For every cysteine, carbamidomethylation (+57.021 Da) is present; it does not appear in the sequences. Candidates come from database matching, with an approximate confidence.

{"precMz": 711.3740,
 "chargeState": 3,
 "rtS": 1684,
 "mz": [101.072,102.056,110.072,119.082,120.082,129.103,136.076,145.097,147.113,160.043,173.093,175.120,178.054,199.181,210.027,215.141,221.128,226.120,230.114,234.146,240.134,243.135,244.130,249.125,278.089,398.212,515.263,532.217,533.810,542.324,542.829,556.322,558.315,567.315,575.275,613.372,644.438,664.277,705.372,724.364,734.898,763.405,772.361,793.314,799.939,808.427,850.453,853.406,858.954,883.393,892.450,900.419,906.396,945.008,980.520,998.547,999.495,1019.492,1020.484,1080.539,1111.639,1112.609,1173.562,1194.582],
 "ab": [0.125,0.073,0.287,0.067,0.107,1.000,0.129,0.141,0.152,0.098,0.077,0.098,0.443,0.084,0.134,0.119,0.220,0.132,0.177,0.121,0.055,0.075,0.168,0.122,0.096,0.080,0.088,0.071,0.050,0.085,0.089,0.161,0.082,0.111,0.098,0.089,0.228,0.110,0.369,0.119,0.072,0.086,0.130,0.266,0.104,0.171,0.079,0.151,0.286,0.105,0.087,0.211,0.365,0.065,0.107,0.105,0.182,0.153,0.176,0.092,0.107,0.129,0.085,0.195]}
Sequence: ATDKTFVEKLVQEQGSHSK
P(correct): 99%
Other contenders: none close
Modified residues: none
Monoisotopic mass: 2131.0909 Da
Protein: Myosin-10 (MYH10, P35580)
Location: 544-562
Protein's organism: Homo sapiens
Neutral mass: 2131.100 Da
Marked peaks: 129.103 -> y_1-18, 705.372 -> precursor-18^3, 110.072 -> Imm-H, 858.954 -> y_15^2, 900.419 -> y_8, 999.495 -> y_9, 808.427 -> y_14^2, 147.113 -> y_1, 145.097 -> a_2, 772.361 -> y_7, 101.072 -> Imm-Q, 249.125 -> y_5-18^2, 234.146 -> y_2, 567.315 -> b_10^2, 980.520 -> y_17^2, 120.082 -> Imm-F, 883.393 -> y_8-17, 515.263 -> y_5, 892.450 -> b_8, 763.405 -> b_7, 558.315 -> b_10-18^2, 398.212 -> b_4-18, 850.453 -> y_15-17^2, 173.093 -> b_2, 102.056 -> Imm-E, 734.898 -> y_13^2
Likely interfering peptide: LKKLEEEQIILEDQNCK, 3+, precursor 710.71. Ions: 664.277 -> y_5, 793.314 -> y_6, 1019.492 -> y_8, 1111.639 -> b_9

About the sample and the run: The specimen is from Homo sapiens. Recorded for this sample: strain: HUVEC; material: endothelial cell lysate immunoprecipitate; treatment: VEGF; time: 60 min; method: nanoLC-MS/MS Q Exactive, label-free DDA. Proteins were subjected to digestion with trypsin. Fragmentation: HCD.